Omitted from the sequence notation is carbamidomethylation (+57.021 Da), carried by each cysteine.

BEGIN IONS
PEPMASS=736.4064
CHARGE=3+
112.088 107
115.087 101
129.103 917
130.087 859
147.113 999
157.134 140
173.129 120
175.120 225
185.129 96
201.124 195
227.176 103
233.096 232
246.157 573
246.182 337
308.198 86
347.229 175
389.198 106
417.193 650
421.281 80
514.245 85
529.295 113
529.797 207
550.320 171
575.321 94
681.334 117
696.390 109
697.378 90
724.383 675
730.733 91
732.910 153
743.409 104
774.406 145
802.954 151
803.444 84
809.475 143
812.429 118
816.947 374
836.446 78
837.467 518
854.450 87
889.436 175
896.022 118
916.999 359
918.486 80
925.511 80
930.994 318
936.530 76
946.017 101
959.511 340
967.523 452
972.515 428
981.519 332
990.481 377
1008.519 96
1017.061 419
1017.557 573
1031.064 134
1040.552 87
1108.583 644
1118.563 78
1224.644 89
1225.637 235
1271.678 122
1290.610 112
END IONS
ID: none found

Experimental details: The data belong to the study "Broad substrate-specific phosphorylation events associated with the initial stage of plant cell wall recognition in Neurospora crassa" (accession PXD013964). The sample was prepared from Neurospora crassa. Recorded for this sample: strain: FGSC 2489; genotype: wild type; medium: Vogel's salts, pre-grown on 2% sucrose; treatment: cellobiose; dose: 0.5%; time: 2 minute. enzyme=trypsin. Instrument for these spectra: Q Exactive.